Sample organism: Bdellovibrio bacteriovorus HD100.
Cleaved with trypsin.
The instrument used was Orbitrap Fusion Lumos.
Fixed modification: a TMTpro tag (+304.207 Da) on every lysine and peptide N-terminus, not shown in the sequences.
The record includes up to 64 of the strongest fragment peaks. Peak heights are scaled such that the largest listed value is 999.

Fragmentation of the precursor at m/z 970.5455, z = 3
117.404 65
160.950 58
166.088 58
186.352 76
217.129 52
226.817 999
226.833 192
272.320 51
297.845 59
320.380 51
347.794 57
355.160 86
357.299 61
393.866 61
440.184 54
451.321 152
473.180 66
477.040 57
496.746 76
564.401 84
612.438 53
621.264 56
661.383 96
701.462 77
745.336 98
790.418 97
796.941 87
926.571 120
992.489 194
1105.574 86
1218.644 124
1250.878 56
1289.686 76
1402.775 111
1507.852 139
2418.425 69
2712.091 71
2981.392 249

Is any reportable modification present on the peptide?
No, nothing to report.

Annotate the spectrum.
* 451.32 = y1 +K
* 564.40 = y2 +I
* 701.46 = y3 +H
* 926.57 = y5 +PQ
* 1507.85 = y10
* 661.38 = b3 +NIE
* 790.42 = b4 +E
* 992.49 = b6 +SD
* 1105.57 = b7 +L
* 1218.64 = b8 +L
* 1289.69 = b9 +A
* 1402.78 = b10 +L
* 355.16 = PQE internal

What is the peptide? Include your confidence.
NIEESDLLALPQELNPQHIK
Estimated confidence: 99%

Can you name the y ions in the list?
y1, y2, y3, y5 and y10.

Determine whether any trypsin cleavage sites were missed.
No site was missed.

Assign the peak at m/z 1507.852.
m/z 1507.852 represents y10, namely the last 10 residues (PQELNPQHIK), charge 1+.